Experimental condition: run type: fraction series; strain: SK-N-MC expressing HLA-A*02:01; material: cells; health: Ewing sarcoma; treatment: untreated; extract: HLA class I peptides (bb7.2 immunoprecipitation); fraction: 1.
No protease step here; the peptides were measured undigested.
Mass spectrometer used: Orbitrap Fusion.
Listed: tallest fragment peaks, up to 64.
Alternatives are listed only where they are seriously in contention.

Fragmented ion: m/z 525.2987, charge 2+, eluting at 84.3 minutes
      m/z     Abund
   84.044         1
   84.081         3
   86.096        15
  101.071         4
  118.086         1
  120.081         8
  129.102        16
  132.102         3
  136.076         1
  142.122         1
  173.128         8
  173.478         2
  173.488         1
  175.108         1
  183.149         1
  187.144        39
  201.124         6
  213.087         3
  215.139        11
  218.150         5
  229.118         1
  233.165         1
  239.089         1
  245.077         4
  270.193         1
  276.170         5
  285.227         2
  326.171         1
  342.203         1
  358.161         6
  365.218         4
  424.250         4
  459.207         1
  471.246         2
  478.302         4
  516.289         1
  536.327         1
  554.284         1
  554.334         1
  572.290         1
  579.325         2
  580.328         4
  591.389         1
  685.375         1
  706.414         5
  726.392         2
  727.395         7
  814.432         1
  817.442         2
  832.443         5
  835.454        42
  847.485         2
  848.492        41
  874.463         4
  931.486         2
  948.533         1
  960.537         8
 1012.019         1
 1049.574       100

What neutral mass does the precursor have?
The expression (m/z − 1.00728) × 2 evaluates to 1048.583 Da.

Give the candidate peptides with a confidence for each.
TIEDILFKA
Match probability: 0.99

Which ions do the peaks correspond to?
{"y7": 835.454, "a2": 187.144, "immonium L/I": 86.096, "b2": 215.139, "immonium F": 120.081, "b8": 960.537, "internal IED": 358.161, "y2-17": 201.124, "y6": 706.414, "internal FK": 276.170, "b7": 832.443, "y2": 218.150, "y3": 365.218, "internal ED": 245.077, "y4": 478.302, "immonium K-17": 84.081, "internal IEDI": 471.246, "y7-18": 817.442, "b4": 459.207, "b6": 685.375, "y5": 591.389, "b7-18": 814.432, "b5": 572.290, "immonium E-18": 84.044, "internal DI": 229.118, "b3-18": 326.171, "y8": 948.533, "prec-18^2+": 516.289, "internal DIL": 342.203, "b5-18": 554.284}

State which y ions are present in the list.
y2, y3, y4, y5, y6, y7 and y8.

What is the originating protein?
General transcription factor IIH subunit 2-like protein (GTF2H2C, Q6P1K8), residues 33 to 41 (not unique: other genes encoding it, 1).

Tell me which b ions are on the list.
b2, b4, b5, b6, b7 and b8.

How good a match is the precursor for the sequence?
Compared with the calculated m/z (525.2975), the error amounts to +2.3 ppm.